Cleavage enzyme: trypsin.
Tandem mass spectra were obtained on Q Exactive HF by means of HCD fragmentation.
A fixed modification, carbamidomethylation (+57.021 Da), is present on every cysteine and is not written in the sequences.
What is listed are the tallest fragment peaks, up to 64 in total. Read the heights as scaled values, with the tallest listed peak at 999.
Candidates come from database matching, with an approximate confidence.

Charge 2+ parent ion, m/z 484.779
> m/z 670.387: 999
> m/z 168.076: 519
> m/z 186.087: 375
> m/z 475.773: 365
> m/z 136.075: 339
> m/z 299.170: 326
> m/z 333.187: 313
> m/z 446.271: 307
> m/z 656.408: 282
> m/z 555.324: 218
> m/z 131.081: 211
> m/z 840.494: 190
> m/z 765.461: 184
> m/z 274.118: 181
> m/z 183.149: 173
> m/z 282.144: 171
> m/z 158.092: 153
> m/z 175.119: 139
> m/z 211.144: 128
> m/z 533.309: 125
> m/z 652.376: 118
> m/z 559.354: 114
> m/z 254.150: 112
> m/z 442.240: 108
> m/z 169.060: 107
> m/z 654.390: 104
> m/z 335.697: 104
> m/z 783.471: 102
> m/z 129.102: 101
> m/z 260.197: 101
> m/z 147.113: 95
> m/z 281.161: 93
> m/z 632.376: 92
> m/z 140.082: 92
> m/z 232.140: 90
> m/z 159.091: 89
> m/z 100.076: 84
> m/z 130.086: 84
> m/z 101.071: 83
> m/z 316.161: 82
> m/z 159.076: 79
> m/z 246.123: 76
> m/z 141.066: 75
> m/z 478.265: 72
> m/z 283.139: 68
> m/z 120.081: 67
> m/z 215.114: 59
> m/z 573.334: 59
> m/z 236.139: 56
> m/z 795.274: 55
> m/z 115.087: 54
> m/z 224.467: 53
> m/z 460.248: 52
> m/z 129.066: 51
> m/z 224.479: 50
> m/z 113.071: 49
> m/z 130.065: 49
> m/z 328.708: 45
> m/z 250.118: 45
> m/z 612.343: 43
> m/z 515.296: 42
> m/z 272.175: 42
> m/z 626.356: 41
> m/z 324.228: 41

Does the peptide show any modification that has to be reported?
No, none to report.

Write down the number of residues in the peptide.
A total of 9 residues.

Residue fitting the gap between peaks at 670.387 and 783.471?
Between the peaks lies a gap of 113.084, matching leucine or isoleucine (L/I), for which the residue mass is 113.084.

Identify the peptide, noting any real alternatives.
QGLPNSPKK (0.99)

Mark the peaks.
[(670.39, "y6"), (168.08, "b2-H2O"), (186.09, "b2"), (475.77, "prec-H2O++"), (299.17, "b3"), (555.32, "y5-H2O"), (840.49, "y8"), (765.46, "y7-H2O"), (183.15, "internal LP-CO"), (282.14, "b3-NH3"), (158.09, "a2"), (211.14, "internal LP"), (652.38, "y6-H2O"), (169.06, "b2-NH3"), (335.70, "y6++"), (783.47, "y7"), (129.10, "y1-H2O"), (147.11, "y1"), (281.16, "b3-H2O"), (130.09, "y1-NH3"), (101.07, "a1"), (573.33, "y5")]

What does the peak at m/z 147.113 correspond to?
The ion observed at m/z 147.113 is y1. It represents the last residue (K), charge 1+.

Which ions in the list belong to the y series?
y1, y5, y6, y7 and y8.